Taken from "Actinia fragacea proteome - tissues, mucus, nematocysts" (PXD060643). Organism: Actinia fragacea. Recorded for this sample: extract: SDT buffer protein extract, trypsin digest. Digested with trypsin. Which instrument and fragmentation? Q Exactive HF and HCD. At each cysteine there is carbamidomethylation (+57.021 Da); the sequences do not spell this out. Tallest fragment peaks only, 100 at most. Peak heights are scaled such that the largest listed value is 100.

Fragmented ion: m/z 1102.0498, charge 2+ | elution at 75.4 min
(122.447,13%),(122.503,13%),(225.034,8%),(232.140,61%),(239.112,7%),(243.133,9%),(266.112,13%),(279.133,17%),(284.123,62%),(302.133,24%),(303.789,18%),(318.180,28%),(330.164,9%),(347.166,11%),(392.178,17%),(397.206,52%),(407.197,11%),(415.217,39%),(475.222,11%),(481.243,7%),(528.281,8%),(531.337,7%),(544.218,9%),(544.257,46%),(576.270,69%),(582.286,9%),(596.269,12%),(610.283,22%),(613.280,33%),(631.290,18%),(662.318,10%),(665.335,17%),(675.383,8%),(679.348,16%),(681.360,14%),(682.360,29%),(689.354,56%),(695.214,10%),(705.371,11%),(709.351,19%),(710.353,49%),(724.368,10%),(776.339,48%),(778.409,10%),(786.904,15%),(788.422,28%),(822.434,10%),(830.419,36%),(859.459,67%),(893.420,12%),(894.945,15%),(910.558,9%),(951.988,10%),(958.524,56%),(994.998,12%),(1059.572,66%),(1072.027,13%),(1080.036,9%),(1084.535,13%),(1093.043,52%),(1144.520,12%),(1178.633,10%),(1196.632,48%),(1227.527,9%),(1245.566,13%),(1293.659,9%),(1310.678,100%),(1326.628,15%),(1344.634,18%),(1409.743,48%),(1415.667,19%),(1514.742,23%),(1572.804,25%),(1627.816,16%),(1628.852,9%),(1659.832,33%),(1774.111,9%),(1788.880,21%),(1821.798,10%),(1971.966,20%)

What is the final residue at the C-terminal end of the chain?
Residue: arginine (R).

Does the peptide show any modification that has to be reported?
Yes. Mods: acetylation on the N-terminus.

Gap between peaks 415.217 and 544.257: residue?
The interval measures 129.040 and matches glutamate (E), residue mass 129.043.

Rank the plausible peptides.
(ac)-ATSLESYVNHTVAVITQDGR
Match confidence: 99%

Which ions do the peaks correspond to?
232.140 = y2 | 347.166 = y3 | 475.222 = y4 | 576.270 = y5 | 689.354 = y6 | 788.422 = y7 | 859.459 = y8 | 958.524 = y9 | 1059.572 = y10 | 1196.632 = y11 | 1310.678 = y12 | 1409.743 = y13 | 705.371 = y13^2+ | 1572.804 = y14 | 786.904 = y14^2+ | 1659.832 = y15 | 830.419 = y15^2+ | 1788.880 = y16 | 894.945 = y16^2+ | 994.998 = y18^2+ | 302.133 = b3 | 415.217 = b4 | 544.257 = b5 | 631.290 = b6 | 893.420 = b8 | 1144.520 = b10 | 1245.566 = b11 | 1344.634 = b12 | 1415.667 = b13 | 1514.742 = b14 | 1627.816 = b15 | 1971.966 = b18 | 1293.659 = y12-NH3 | 284.123 = b3-H2O | 397.206 = b4-H2O | 613.280 = b6-H2O | 776.339 = b7-H2O | 1326.628 = b12-H2O | 1093.043 = prec-H2O^2+ | 239.112 = internal-HT | 243.133 = internal-LE | 330.164 = internal-SLE

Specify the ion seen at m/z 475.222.
What appears at m/z 475.222 is y4, namely the last 4 residues (QDGR), charge 1+.